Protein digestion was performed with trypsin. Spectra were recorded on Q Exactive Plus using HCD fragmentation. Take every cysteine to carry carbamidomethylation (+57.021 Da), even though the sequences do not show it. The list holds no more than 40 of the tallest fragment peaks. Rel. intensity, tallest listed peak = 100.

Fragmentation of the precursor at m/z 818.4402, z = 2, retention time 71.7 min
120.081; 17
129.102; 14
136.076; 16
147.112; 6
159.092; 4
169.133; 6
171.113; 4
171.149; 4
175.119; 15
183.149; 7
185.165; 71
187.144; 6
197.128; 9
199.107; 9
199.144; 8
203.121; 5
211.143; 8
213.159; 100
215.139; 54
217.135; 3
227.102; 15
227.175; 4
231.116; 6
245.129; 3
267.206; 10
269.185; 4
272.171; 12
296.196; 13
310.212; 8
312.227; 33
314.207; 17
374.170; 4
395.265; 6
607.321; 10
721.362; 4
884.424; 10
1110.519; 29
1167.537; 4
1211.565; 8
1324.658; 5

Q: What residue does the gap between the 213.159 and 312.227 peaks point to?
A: The gap amounts to 99.068; the matching residue is valine (V) at residue mass 99.068.

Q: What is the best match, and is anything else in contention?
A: IVVITPEYNPTAYR
Conf.: 0.99

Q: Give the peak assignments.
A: {"b2": 213.159, "a2": 185.165, "int IT": 215.139, "b3": 312.227, "y9": 1110.519, "int VIT": 314.207, "Imm-Y": 136.076, "y1": 175.119, "int PE": 227.102, "int VIT-H2O": 296.196, "y7": 884.424, "y5": 607.321, "int TP": 199.107, "int IT-H2O": 197.128, "y10": 1211.565, "int VV": 199.144, "int IT-CO": 187.144, "y11": 1324.658, "int TP-CO": 171.113, "y6": 721.362, "int VV-CO": 171.149}

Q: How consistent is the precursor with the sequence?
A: theoretical_mz=818.4407; error=-0.6 ppm.

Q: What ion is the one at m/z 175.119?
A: m/z 175.119, ion y1, the last residue (R), charge 1+.

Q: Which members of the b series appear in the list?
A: b2 and b3.

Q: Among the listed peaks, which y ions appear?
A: y1, y5, y6, y7, y9, y10 and y11.